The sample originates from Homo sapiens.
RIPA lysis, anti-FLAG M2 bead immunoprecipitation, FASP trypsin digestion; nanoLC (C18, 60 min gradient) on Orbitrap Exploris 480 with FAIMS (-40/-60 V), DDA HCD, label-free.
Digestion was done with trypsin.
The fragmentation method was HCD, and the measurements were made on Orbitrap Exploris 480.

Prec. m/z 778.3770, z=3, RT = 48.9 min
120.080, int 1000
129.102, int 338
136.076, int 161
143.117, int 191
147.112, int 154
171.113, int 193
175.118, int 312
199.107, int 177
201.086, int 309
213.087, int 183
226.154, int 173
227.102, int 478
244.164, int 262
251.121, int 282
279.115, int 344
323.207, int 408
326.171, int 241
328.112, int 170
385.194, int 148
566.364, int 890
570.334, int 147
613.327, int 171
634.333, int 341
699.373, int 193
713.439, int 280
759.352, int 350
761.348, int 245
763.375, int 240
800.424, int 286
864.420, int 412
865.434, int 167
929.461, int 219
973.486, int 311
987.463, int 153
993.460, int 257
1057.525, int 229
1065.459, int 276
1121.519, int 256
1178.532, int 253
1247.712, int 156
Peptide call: VSLQALEAEAEAGAETEAM(ox)LQR, 0.90
Modifications: oxidation on M19
Chemical formula: C96H161N27O38S
Precursor error: -5.3 ppm
Matched intensity: 28%
Backbone bonds with an ion: 7 of 21
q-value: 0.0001
Protein: NHS-like protein 3 (NHSL3, Q9P206)
Residues: 214-235
Order not fixed by the main ion series: V1-A8, E9-A12, G13-A14, A18-Q21
Assignments:
* 175.118 = y1
* 634.333 = y5
* 763.375 = y6
* 864.420 = y7
* 993.460 = y8
* 1121.519 = y10
* 761.348 = y14++
* 570.334 = y5-CH4SO
* 699.373 = y6-CH4SO
* 800.424 = y7-CH4SO
* 929.461 = y8-CH4SO
* 1057.525 = y10-CH4SO